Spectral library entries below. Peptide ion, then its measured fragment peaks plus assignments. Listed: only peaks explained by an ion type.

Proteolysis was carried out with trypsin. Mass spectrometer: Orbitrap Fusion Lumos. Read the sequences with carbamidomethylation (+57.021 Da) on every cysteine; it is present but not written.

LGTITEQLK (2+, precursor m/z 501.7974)
(101.071;119) immonium Q
(129.102;423) y1-H2O+
(130.086;185) y1-NH3+
(143.118;137) a2+
(147.113;398) y1+
(171.113;240) b2+
(187.144;288) internal TI-CO
(197.128;107) internal TI-H2O
(215.139;147) internal TI
(254.150;193) b3-H2O+
(260.198;188) y2+
(272.162;169) b3+
(359.158;167) internal TEQ
(388.256;133) y3+
(407.739;192) y7-H2O++
(436.249;303) y8-H2O++
(517.300;180) y4+
(618.348;999) y5+
(731.432;270) y6+
(832.480;185) y7+
(871.491;206) y8-H2O+
(889.502;571) y8+
Estimated confidence: secure

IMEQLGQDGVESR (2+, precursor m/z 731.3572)
(175.119;332) y1+
(217.137;433) a2+
(245.132;309) b2+
(262.146;285) y2+
(389.152;166) internal MEQ
(391.197;219) y3+
(502.236;235) b4+
(547.282;420) y5+
(662.313;255) y6+
(790.364;239) y7+
(830.367;201) y8-NH3+
(847.393;999) y8+
(960.476;454) y9+
(1088.535;237) y10+
(1217.581;243) y11+
Estimated confidence: secure

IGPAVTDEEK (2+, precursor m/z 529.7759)
(127.087;96) internal GP-CO
(129.102;260) y1-H2O+
(141.103;116) internal PA-CO
(147.113;193) y1+
(155.082;140) internal GP
(169.097;269) internal PA
(171.112;79) b2+
(226.119;84) internal GPA
(268.166;94) b3+
(276.156;119) y2+
(316.151;92) internal VTD
(405.198;88) y3+
(444.721;999) y8++
(473.232;152) y9++
(621.274;480) y5+
(720.343;539) y6+
(791.380;529) y7+
(888.434;224) y8+
(945.454;585) y9+
Estimated confidence: secure